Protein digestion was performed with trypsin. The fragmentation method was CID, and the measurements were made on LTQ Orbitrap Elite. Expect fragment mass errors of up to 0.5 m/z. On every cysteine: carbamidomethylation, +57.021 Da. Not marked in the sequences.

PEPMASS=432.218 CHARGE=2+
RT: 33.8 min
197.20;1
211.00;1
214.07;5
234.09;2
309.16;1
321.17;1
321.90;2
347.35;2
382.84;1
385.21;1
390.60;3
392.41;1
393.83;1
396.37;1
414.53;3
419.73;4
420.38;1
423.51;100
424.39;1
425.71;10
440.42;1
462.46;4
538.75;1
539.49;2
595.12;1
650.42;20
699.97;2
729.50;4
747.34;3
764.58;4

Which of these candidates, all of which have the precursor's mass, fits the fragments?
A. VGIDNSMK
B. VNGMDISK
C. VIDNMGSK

Final answer: B, VNGMDISK. A count of matched b and y ions gives 3 for A, 7 for B and 3 for C.

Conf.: almost certain, 98%
Ion assignments:
mz,ion
214.07,b2
347.35,y3
423.51,parent-H2O^2
462.46,y4
650.42,y6
747.34,y7-NH3
764.58,y7